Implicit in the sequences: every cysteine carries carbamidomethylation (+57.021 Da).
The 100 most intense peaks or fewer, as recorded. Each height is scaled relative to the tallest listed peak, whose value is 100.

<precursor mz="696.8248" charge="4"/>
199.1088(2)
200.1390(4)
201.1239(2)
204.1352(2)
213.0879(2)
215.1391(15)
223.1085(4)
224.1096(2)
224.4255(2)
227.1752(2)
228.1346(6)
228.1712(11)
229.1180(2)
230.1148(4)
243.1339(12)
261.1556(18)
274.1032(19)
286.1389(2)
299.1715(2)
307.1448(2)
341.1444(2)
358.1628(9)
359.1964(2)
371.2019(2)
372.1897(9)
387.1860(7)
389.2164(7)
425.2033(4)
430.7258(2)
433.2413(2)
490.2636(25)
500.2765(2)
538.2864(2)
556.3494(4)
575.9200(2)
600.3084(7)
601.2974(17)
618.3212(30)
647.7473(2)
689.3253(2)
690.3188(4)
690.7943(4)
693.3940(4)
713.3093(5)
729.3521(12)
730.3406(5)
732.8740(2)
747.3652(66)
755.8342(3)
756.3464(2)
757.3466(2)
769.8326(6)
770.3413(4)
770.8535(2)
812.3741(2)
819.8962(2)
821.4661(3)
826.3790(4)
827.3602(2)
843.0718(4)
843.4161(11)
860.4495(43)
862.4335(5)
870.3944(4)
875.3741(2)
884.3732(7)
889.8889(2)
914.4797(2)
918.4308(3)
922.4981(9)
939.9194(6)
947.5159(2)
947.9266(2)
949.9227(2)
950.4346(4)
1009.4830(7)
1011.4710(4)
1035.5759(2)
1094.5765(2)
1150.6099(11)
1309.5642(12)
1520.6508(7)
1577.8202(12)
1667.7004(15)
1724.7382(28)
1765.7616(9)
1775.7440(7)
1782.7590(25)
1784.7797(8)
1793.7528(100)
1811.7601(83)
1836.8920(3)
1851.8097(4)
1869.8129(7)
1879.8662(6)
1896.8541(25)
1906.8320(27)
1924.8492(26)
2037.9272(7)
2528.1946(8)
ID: TGDLLGSGTISGPDAGTEGSILEQTQGGK and a calcium ion in place of two protons (+37.947 Da), position not fixed by the fragments
Certainty: probable
Runners-up: none close
Peaks accounted for:
* 201.12 = IS internal
* 204.14 = y2
* 215.14 = TI internal
* 227.18 = LL internal
* 229.12 = DL internal
* 230.11 = QT internal
* 243.13 = LE internal
* 261.16 = y3
* 274.10 = b3
* 286.14 = GDL internal
* 371.20 = y4-H2O
* 372.19 = y4-NH3
* 387.19 = b4
* 389.22 = y4
* 430.73 = y8²⁺
* 490.26 = y5
* 500.28 = b5
* 600.31 = y6-H2O
* 601.30 = y6-NH3
* 618.32 = y6
* 729.35 = y7-H2O
* 730.34 = y7-NH3
* 747.37 = y7
* 843.42 = y8-NH3
* 860.45 = y8
* 1309.56 = b14
* 1520.65 = b17-H2O
* 1667.70 = b18
* 1724.74 = b19
* 1765.76 = y18-NH3
* 1782.76 = y18
* 1793.75 = b20-H2O
* 1811.76 = b20
* 1851.81 = y19-H2O
* 1869.81 = y19
* 1896.85 = a21
* 1906.83 = b21-H2O
* 1924.85 = b21
* 2037.93 = b22

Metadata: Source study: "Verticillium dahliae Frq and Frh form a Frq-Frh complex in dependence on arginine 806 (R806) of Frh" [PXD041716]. The analysed material came from Verticillium dahliae JR2. Sample details: strain: JR2; material: mycelium; medium: simulated xylem medium; time: 2 days; extract: GFP pull-down eluate. Digested with trypsin. Instrument for these spectra: Q Exactive HF. The software merged each recognised isotope cluster into one peak at charge 1.